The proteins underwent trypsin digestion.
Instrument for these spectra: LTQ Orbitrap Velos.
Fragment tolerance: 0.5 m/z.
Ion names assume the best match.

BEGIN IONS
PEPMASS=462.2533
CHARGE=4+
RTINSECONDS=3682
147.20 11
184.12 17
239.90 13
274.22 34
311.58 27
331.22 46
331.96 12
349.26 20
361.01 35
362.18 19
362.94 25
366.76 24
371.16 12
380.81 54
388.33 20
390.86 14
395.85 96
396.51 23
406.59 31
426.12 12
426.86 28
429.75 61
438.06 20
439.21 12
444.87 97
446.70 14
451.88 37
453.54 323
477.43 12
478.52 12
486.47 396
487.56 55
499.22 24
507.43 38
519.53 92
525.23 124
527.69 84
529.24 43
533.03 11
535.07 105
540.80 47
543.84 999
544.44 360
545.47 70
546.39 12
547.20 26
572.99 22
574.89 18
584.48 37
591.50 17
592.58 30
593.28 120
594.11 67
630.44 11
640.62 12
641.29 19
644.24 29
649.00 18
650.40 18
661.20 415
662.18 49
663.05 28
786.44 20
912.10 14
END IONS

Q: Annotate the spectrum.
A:
ion	m/z
b2	274.22
b3	361.01
y3	388.33
y8²⁺	486.47
y13³⁺	525.23
b4-H2O	529.24
y9-H2O²⁺	535.07
y9²⁺	543.84
b4	547.20
y10²⁺	593.28
b5-NH3	644.24
b5	661.20
b5 M+1	662.18

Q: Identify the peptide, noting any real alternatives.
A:
#1 IC[+57.0215]SWNVDGLRAWIKK [99%]

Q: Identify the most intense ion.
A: The peak at m/z 543.84 belongs to y9²⁺, i.e. the last 9 residues (DGLRAWIKK), charge 2+.

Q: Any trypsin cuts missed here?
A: 2 left uncut: after R10 and K14.

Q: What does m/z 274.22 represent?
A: m/z 274.22 = b2; the first 2 residues (IC), charge 1+.

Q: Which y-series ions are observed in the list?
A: y3, y8, y9, y10 and y13.